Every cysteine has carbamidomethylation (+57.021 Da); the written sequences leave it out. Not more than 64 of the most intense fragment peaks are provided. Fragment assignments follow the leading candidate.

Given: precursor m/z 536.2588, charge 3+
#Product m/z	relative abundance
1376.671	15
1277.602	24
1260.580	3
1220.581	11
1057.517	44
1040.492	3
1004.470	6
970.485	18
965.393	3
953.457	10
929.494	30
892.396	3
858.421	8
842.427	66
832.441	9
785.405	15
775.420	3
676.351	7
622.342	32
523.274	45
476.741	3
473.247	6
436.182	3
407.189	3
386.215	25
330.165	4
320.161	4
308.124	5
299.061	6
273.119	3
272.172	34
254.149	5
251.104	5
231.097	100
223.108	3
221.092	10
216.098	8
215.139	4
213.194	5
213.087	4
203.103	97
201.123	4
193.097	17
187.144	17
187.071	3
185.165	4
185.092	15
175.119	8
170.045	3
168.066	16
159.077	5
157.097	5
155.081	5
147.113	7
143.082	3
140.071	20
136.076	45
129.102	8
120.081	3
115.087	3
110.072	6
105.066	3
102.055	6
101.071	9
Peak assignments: y(1) +R = 175.119, y(2) +P = 272.172, y(3) +N = 386.215, y(4) +H = 523.274, y(5) +V = 622.342, y(6) +Y = 785.405, y(7) +G = 842.427, y(8) +Q = 970.485, y(9) +S = 1057.517, y(10) +Y = 1220.581, y(11) +G = 1277.602, y(12) +V = 1376.671, b(2) +TE = 231.097, b(3) +V = 330.165, y(8)-NH3 = 953.457, y(9)-NH3 = 1040.492, y(11)-NH3 = 1260.580, b(2)-H2O = 213.087, a(2) = 203.103, int(VG-CO) = 129.102, int(VG) = 157.097, int(GY-CO) = 193.097, int(SQ) = 216.098, int(GY) = 221.092, int(YS-CO) = 223.108, int(YS) = 251.104, int(SQG) = 273.119, int(GYS) = 308.124, int(VGY) = 320.161, int(GYSQ) = 436.182, Imm-Q = 101.071, Imm-E = 102.055, Imm-H = 110.072, Imm-Y = 136.076
Peptide candidates: {"TEVGYSQGYVHNPR": 0.99}
Modified residues: none | Calculated mass: 1605.7536 Da | Order not fixed by the main ion series: T1-E2

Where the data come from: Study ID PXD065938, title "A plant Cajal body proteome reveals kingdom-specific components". Species of origin: Nicotiana benthamiana. Experimental condition: material: leaf; extract: streptavidin-enriched biotinylated proteins; treatment: biotin labelling; method: Q Exactive HF, top7; pooled peak list. Protease: trypsin. Processing: isotope clusters collapsed and converted to charge 1; other peaks left as measured.